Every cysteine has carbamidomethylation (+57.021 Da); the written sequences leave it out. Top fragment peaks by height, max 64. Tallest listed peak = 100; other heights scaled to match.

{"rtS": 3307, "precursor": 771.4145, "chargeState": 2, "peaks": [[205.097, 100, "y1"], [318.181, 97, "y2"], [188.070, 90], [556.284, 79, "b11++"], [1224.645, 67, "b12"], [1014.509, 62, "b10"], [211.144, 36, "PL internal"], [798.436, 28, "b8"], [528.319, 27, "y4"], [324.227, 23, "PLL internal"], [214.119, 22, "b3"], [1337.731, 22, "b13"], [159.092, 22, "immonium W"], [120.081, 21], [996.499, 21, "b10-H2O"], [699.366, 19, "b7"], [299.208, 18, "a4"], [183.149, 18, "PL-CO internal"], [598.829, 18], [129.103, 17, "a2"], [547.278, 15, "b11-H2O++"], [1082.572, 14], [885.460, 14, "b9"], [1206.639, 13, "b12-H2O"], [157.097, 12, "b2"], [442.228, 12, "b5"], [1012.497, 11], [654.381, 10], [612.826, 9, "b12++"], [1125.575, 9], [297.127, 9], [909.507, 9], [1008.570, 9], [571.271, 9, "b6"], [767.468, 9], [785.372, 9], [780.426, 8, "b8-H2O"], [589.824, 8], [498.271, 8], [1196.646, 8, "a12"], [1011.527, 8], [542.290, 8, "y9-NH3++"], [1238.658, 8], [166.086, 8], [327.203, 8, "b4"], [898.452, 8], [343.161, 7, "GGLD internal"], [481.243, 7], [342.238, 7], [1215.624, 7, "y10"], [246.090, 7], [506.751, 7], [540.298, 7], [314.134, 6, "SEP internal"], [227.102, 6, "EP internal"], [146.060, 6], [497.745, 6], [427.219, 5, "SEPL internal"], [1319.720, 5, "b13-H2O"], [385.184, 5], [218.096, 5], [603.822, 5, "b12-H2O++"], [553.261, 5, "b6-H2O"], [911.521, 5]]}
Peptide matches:
- VGGLDEKVSEPLLW [0.99]
Monoisotopic mass: 1540.8137 Da
Mass error: +0.5 ppm
Bond coverage: 12 of 13
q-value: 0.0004
Protein's organism: Homo sapiens

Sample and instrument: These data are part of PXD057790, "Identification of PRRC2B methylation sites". Biological source: Homo sapiens. Recorded for this sample: strain: HEK 293T; extract: chymotrypsin digest. For digestion, chymotrypsin was used. Instrument: Q Exactive; fragmentation: HCD.